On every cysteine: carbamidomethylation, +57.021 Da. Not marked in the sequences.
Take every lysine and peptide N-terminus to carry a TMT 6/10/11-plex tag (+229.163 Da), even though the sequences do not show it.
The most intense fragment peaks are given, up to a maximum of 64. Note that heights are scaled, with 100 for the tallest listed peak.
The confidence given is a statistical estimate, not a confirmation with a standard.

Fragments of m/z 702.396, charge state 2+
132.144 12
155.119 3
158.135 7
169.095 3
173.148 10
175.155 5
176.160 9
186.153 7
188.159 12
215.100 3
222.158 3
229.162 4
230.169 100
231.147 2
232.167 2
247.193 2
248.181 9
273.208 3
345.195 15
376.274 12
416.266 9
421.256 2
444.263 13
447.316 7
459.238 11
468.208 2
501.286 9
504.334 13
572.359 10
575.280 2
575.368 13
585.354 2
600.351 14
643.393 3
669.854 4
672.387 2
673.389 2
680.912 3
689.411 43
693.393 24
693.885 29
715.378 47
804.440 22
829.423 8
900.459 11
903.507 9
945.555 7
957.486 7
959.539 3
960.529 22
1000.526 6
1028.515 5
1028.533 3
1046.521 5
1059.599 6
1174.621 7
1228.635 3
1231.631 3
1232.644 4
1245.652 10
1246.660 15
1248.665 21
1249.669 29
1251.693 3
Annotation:
215.100,int VD
230.169,intact tag
345.195,b1+
376.274,y1+
416.266,a2+
444.263,b2+
447.316,y2+
501.286,b3+
504.334,y3+
572.359,a4+
575.368,y4+
600.351,b4+
672.387,y5-NH3+
689.411,y5+
693.393,prec-H2O++
693.885,prec-NH3++
715.378,b5+
804.440,y6+
829.423,b6+
900.459,b7+
903.507,y7+
957.486,b8+
960.529,y8+
1000.526,a9+
1028.515,b9+
1059.599,y9+
Peptide call: DVGVDNAGAK
Confidence in the match: confident, 99%
Modified residues: only the fixed ones
Formula: C54[13C]8H104N14[15N]2O20
Measured neutral mass: 1402.777 Da
Order not shown by the fragments: none

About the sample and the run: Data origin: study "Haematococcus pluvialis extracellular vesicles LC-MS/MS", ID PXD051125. The study profiles the proteins of extracellular vesicles isolated from the culture medium of the microalga Haematococcus pluvialis at three growth stages (green vegetative motile, green nonmotile, red nonmotile cyst), grown under high light and sodium acetate stress. Two biological replicates per stage were TMT-labelled, pooled, and fractionated by HPLC before LC-MS/MS. Experimental condition: organism: Haematococcus pluvialis; material: extracellular vesicles from culture medium; treatment: high light (350 µmol/m2/s) and sodium acetate (45 mM) stress; extract: exosome protein extraction kit, tryptic peptides; method: TMT labelling, HPLC fractionation, LC-MS/MS. Enzymatic digestion was performed using trypsin.